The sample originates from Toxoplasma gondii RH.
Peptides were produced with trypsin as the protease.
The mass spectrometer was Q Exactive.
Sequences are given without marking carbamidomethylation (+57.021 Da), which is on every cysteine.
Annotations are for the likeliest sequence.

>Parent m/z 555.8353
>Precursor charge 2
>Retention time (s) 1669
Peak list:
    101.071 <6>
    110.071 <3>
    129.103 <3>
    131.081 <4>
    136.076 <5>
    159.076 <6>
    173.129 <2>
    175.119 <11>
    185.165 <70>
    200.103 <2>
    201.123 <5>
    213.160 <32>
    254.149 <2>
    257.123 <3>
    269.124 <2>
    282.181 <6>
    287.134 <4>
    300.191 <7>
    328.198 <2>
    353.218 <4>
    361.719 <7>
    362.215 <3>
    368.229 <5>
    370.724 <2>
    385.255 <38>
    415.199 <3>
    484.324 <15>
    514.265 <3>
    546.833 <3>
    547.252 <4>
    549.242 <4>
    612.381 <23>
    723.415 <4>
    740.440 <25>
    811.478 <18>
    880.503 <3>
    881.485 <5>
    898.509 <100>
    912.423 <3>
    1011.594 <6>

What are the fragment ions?
101.07: immonium Q, 131.08: int SA-CO, 159.08: int SA, 173.13: int LS-CO, 175.12: y(1), 185.17: a(2), 200.10: int AQ, 201.12: int LS, 213.16: b(2), 257.12: int QQ, 269.12: int SAQ-H2O, 282.18: b(3)-H2O, 287.13: int SAQ, 300.19: b(3), 353.22: b(4)-H2O, 368.23: y(3)-NH3, 370.72: y(6)^2, 385.26: y(3), 484.32: y(4), 546.83: prec-H2O^2, 612.38: y(5), 723.42: y(6)-NH3, 740.44: y(6), 811.48: y(7), 880.50: y(8)-H2O, 881.49: y(8)-NH3, 898.51: y(8), 1011.59: y(9)

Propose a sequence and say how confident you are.
VLSAQQVPLR, confident